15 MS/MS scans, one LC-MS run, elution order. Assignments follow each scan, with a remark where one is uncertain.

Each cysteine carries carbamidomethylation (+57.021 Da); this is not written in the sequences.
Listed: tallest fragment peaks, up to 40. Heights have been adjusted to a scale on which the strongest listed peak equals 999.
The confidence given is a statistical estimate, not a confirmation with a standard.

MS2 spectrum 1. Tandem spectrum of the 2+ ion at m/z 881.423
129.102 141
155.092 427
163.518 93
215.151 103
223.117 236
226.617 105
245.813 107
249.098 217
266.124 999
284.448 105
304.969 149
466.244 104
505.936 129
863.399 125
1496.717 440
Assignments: y1-H2O = 129.102; b2-NH3 = 249.098; b2 = 266.124; y16 = 1496.717
Suggested sequence: HQPTSTSSTAAGPAHPSK 60%
Precursor neutral mass: 1760.831 Da

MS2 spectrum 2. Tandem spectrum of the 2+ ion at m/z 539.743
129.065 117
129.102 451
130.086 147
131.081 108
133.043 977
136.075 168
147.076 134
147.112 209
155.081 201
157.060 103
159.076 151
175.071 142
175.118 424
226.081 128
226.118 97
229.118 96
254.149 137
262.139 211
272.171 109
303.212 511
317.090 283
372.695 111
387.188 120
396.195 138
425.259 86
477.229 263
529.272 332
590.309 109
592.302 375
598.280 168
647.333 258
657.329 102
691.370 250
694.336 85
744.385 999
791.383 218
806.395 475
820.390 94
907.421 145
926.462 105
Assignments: y1-H2O = 129.102; y1-NH3 = 130.086; imm. C(cam) = 133.043; a2 = 147.076; y1 = 147.112; b2-H2O = 157.060; b2 = 175.071; y2 = 262.139; b3-H2O = 317.090; y7++ = 372.695; y4 = 477.229; y5 = 590.309; PGLSQD internal = 598.280; y6 = 647.333; y7 = 744.385
Suggested sequence: SSCPGLSQDK 99%
Intensity explained: 49%
Precursor neutral mass: 1077.471 Da
Order not shown by the fragments: S7-Q8
Likely interfering peptide: GTIDVSSDKR, charge 2, m/z 539.28; its peaks: b2 = 159.076; y1 = 175.118; y2 = 303.212; b4 = 387.188; y5 = 592.302; y6 = 691.370; y7 = 806.395

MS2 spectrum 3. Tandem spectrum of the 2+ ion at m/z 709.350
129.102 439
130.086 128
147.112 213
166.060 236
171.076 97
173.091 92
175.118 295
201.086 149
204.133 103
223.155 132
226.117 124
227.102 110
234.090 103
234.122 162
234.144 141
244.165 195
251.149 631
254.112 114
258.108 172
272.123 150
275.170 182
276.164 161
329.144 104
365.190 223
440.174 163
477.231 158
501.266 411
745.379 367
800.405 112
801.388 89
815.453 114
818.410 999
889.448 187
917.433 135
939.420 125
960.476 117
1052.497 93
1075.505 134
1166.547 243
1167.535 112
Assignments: y1-H2O = 129.102; y1-NH3 = 130.086; y1 = 147.112; y2 = 204.133; b2-H2O = 226.117; b2-NH3 = 227.102; EAG internal = 258.108; y3 = 275.170; y7++ = 365.190; y5 = 501.266; y8 = 800.405; b9 = 917.433
Suggested sequence: KDMGSVALDPEAGK 90%
Intensity explained: 29%
Precursor neutral mass: 1416.685 Da
Order not shown by the fragments: K1-V6, L8-D9, P10-E11
Likely interfering peptide: EAAADAAPGPSASFR, charge 2, m/z 709.34; its peaks: y1 = 175.118; b2 = 201.086; b3 = 272.123; y8 = 818.410; y9 = 889.448; y11 = 1075.505

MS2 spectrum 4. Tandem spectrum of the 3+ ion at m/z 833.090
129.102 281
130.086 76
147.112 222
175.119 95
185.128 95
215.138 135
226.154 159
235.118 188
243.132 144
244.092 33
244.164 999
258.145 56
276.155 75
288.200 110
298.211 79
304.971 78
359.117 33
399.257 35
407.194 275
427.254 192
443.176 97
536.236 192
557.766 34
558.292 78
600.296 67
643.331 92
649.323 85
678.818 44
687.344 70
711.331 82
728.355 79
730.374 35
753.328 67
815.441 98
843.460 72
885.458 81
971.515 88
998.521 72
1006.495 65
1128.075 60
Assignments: y1-H2O = 129.102; y1-NH3 = 130.086; y1 = 147.112; a2 = 215.138; y2-H2O = 226.154; b2 = 243.132; GEG internal = 244.092; y2 = 244.164; GEGD internal = 359.117; PHHTAV internal = 643.331; b13++ = 678.818; y6 = 730.374; y7 = 843.460; b8 = 885.458; y8 = 971.515; y21++ = 1128.075
Suggested sequence: IEPHHTAVLGEGDAVQLENKDPK 90%
Intensity explained: 52%
Precursor neutral mass: 2496.248 Da
Order not shown by the fragments: I1-E2, P3-V8, L9-D13, A14-V15, E18-D21

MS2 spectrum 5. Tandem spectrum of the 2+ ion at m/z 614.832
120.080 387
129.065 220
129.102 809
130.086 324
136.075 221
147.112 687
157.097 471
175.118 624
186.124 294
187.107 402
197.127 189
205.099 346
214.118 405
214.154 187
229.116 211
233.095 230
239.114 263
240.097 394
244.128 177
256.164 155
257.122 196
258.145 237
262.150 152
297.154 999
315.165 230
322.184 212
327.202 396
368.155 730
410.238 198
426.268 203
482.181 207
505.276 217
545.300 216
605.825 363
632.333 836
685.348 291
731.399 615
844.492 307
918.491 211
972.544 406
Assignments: y1 = 175.118; b2-H2O = 239.114; b2-NH3 = 240.097; VSG internal = 244.128; b2 = 257.122; SGL internal = 258.145; b3-NH3 = 368.155; y5 = 545.300; p-H2O++ = 605.825; y6 = 632.333; y7 = 731.399; y8 = 844.492; y9 = 972.544
Suggested sequence: QQQLVSGLAER 99%
Intensity explained: 38%
Precursor neutral mass: 1227.649 Da
Order not shown by the fragments: G7-E10

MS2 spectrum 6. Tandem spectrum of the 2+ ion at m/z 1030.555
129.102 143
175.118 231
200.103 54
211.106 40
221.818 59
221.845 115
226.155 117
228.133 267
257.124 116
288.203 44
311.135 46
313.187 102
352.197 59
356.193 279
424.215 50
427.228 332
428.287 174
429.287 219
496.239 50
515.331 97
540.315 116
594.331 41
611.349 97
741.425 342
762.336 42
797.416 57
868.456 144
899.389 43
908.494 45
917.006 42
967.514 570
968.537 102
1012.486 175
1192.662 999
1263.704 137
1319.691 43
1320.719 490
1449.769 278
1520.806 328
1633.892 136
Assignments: y1 = 175.118; QA internal = 200.103; b2-NH3 = 211.106; PK internal = 226.155; b2 = 228.133; QQ internal = 257.124; y2 = 288.203; QAL internal = 313.187; b3 = 356.193; b4 = 427.228; y4 = 515.331; b5 = 540.315; b6-NH3 = 594.331; b6 = 611.349; y6 = 741.425; b8 = 797.416; b9 = 868.456; y17-NH3++ = 908.494; y17++ = 917.006; y8 = 967.514; y10 = 1192.662; y11 = 1263.704; b13 = 1319.691; y12 = 1320.719; y13 = 1449.769; y14 = 1520.806; y15 = 1633.892
Suggested sequence: VQQALAEGAPKPEPEQVIR 99%
Intensity explained: 81%
Precursor neutral mass: 2059.095 Da
Order not shown by the fragments: V1-Q2, P10-K11, P12-E13, P14-E15, Q16-V17

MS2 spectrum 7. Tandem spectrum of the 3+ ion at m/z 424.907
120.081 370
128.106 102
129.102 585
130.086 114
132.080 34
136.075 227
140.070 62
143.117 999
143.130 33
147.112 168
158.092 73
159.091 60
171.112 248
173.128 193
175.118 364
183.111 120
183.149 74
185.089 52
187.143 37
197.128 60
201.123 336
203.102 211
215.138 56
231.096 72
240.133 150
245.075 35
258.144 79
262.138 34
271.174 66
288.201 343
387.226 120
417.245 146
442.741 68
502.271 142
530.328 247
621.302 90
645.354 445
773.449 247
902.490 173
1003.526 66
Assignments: a2 = 143.117; y1-NH3 = 158.092; b2 = 171.112; VT-CO internal = 173.128; y1 = 175.118; VT-H2O internal = 183.111; VT internal = 201.123; TE-CO internal = 203.102; TE internal = 231.096; EK-H2O internal = 240.133; EK internal = 258.144; y2-NH3 = 271.174; y2 = 288.201; y6++ = 387.226; y3 = 417.245; y7-H2O++ = 442.741; y8++ = 502.271; y4 = 530.328; y5 = 645.354; y6 = 773.449; y7 = 902.490
Suggested sequence: GLVTEKDLELR 99%
Intensity explained: 68%
Precursor neutral mass: 1271.699 Da
Order not shown by the fragments: G1-L2

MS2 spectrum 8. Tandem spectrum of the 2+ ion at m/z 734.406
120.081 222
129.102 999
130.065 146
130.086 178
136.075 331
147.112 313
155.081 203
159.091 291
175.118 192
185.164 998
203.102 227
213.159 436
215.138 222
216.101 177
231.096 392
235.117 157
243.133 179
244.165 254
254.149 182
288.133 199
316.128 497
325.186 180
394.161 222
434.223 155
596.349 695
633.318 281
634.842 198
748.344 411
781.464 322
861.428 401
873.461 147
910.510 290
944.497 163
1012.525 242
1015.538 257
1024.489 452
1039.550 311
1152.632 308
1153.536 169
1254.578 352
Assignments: y1-H2O = 129.102; y1-NH3 = 130.086; y1 = 147.112; b8-NH3++ = 325.186; y14++ = 634.842; y9 = 873.461; y10 = 944.497; y11 = 1015.538
Suggested sequence: KAPGVAAAVAEDAGLK 90%
Intensity explained: 20%
Precursor neutral mass: 1466.797 Da
Order not shown by the fragments: K1-A2, P3-V5, A8-L15

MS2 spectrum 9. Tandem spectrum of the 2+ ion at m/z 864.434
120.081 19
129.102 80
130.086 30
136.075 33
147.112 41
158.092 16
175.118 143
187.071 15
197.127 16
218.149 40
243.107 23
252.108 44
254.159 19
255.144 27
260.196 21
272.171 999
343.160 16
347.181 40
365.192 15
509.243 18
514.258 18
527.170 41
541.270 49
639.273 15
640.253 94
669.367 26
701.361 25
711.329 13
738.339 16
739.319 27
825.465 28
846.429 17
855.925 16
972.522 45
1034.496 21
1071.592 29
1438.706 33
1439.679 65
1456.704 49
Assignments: imm. F = 120.081; a2 = 158.092; y1 = 175.118; GE internal = 187.071; y2-H2O = 254.159; y2-NH3 = 255.144; y2 = 272.171; DNL internal = 343.160; b5-NH3 = 527.170; y5 = 541.270; b6-H2O = 639.273; b6-NH3 = 640.253; y6 = 669.367; b7-H2O = 738.339; b7-NH3 = 739.319; p-NH3++ = 855.925; y9 = 972.522; y10 = 1071.592; b14-NH3 = 1439.679; b14 = 1456.704
Suggested sequence: QGEDNLVFGVKPGDPR 90%
Intensity explained: 76%
Precursor neutral mass: 1726.853 Da
Order not shown by the fragments: Q1-L6, F8-V10, P12-D14

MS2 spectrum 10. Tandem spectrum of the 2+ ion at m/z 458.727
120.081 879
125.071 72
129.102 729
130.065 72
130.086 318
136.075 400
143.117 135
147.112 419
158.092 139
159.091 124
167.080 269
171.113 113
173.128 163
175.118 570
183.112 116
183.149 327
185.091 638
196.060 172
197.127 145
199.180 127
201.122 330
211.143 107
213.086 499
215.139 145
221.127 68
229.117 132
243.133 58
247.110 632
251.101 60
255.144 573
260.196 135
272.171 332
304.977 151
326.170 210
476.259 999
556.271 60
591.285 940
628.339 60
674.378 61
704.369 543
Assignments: imm. F = 120.081; y1-NH3 = 158.092; y1 = 175.118; PL-CO internal = 183.149; a2 = 185.091; LD-CO internal = 201.122; PL internal = 211.143; b2 = 213.086; LD internal = 229.117; y2-NH3 = 255.144; y2 = 272.171; b3 = 326.170; y4 = 476.259; y5 = 591.285; y6 = 704.369
Suggested sequence: DPLDGFPR 99%
Intensity explained: 60%
Precursor neutral mass: 915.439 Da
Order not shown by the fragments: D1-P2, G5-F6

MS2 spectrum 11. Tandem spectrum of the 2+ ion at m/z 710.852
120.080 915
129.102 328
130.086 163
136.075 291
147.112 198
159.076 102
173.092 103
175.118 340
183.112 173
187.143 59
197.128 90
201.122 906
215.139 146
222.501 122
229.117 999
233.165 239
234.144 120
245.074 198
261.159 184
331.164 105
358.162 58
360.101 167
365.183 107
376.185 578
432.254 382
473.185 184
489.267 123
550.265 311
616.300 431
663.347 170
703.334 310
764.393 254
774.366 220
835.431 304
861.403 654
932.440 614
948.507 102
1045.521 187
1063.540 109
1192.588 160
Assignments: y1-H2O = 129.102; y1-NH3 = 130.086; y1 = 147.112; a2 = 201.122; b2 = 229.117; y2 = 234.144; b3 = 358.162; DED internal = 360.101; y3 = 365.183; b4 = 473.185; y5 = 550.265; y6 = 663.347; y7 = 764.393; y8 = 835.431; y9 = 948.507; y10-H2O = 1045.521; y10 = 1063.540; y11 = 1192.588
Suggested sequence: LDEDLATLGQMSK 99%
Intensity explained: 43%
Precursor neutral mass: 1419.689 Da
Order not shown by the fragments: L1-D2, G9-Q10

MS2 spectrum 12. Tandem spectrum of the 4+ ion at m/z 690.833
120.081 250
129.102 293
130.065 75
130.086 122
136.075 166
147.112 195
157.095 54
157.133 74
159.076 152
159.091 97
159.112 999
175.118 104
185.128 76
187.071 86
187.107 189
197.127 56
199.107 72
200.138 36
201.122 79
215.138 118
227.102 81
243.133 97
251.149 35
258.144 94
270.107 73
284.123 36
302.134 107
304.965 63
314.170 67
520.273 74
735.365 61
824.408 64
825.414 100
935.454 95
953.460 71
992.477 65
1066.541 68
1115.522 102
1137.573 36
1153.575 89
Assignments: y1-H2O = 129.102; y1-NH3 = 130.086; y1 = 147.112; a2 = 159.112; b2 = 187.107; y2-NH3 = 258.144; b3-H2O = 284.123; b3 = 302.134; y6 = 735.365; y10 = 1115.522
Suggested sequence: SVDAEGLLHQAGPQELGDAHTVEMQK 60%
Precursor neutral mass: 2759.303 Da

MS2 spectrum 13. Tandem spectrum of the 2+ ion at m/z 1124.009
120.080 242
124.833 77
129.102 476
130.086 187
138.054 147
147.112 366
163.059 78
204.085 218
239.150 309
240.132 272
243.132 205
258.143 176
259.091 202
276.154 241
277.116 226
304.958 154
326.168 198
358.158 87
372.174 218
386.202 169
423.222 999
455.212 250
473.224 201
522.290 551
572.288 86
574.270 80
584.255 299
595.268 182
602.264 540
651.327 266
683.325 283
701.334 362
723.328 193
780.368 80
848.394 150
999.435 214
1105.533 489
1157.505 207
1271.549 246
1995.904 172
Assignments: imm. F = 120.080; y1-H2O = 129.102; y1-NH3 = 130.086; y1 = 147.112; b2-H2O = 239.150; b2-NH3 = 240.132; y2-H2O = 258.143; y2 = 276.154; b3 = 386.202; y3 = 423.222; y5 = 595.268; y6 = 723.328; y8 = 999.435; y10 = 1157.505; y11 = 1271.549
Suggested sequence: QKEFTDNINSAFEQGDFEK 99%
Intensity explained: 44%
Precursor neutral mass: 2246.003 Da
Order not shown by the fragments: Q1-E3, F4-I8, S10-A11, F12-E13, G15-D16

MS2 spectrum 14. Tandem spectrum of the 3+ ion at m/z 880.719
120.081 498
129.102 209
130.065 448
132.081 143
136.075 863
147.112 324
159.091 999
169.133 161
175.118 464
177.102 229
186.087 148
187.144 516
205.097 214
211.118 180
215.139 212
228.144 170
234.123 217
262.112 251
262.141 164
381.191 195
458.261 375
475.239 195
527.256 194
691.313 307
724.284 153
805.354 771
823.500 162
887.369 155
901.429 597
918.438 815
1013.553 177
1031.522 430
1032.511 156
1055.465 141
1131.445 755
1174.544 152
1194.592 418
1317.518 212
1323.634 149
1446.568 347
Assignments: imm. Y = 136.075; imm. W = 159.091; y1 = 175.118; b2-NH3 = 211.118; b2 = 228.144; y3 = 475.239; b5 = 527.256; y5 = 691.313; y6 = 805.354; b9 = 887.369; y7 = 918.438; y8 = 1031.522; b11 = 1131.445; y9 = 1194.592; b12 = 1317.518; y10 = 1323.634; b13 = 1446.568
Suggested sequence: ARPSDTGSDEDWEYLLNSEYHR 99%
Intensity explained: 56%
Precursor neutral mass: 2639.135 Da
Order not shown by the fragments: A1-R2, P3-D5, T6-D9, E10-D11, S18-E19, Y20-H21

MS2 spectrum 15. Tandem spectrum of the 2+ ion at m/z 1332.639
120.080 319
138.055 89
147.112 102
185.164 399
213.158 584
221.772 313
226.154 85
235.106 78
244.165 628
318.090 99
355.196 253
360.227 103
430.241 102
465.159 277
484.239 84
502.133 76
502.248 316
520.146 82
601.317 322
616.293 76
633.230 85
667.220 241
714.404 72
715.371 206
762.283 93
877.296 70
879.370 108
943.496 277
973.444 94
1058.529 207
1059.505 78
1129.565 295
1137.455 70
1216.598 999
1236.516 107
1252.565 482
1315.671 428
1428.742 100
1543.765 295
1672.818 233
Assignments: imm. F = 120.080; y1 = 147.112; a2 = 185.164; b2 = 213.158; y2-H2O = 226.154; FS internal = 235.106; y2 = 244.165; SDD internal = 318.090; y3-H2O = 355.196; b3 = 360.227; FSDD internal = 465.159; y4-H2O = 484.239; y4 = 502.248; y5 = 601.317; y6 = 714.404; b8 = 879.370; y8 = 943.496; y9 = 1058.529; y10 = 1129.565; y11 = 1216.598; b11 = 1236.516; y12 = 1315.671; y13 = 1428.742; y14 = 1543.765; y15 = 1672.818
Suggested sequence: VIFSDDSDLEDLVSADTQLVEEPK 99%
Intensity explained: 76%
Precursor neutral mass: 2663.263 Da
Order not shown by the fragments: V1-I2, S4-D8, T17-Q18

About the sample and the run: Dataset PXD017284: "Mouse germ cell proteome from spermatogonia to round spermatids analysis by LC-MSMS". Organism: Mus musculus. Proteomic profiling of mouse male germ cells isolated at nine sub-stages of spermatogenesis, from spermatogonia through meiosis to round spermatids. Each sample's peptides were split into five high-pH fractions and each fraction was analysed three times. Sample conditions: material: male germ cells; fraction: fraction 1. Protease: trypsin. How were the spectra acquired? On Q Exactive HF, using HCD.